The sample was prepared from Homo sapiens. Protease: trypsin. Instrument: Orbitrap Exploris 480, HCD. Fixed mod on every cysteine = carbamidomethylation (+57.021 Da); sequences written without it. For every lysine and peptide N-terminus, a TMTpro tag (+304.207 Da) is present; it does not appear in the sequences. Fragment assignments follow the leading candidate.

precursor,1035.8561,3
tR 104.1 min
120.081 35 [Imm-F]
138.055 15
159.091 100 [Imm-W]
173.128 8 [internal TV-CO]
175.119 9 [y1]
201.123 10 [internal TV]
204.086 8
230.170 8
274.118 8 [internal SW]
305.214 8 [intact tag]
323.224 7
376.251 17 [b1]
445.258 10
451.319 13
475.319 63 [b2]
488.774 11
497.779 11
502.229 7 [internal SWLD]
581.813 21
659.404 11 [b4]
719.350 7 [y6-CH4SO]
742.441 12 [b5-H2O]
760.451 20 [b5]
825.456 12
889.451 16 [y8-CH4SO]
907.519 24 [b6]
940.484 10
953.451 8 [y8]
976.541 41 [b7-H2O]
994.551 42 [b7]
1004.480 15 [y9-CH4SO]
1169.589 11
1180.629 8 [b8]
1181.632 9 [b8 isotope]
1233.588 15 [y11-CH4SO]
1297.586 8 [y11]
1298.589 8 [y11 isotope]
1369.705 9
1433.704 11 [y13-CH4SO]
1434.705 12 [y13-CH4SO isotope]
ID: AVPSTFSWLDTVTVTQDGLSM[Oxidation]M[Oxidation]INR
Match confidence: 90%
Mods: oxidation on M21 and oxidation on M22 | Share of listed intensity explained: 79% | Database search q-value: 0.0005 | Residues the ladder does not order: P3-S4, L9-V14, T15-D17, G18-N24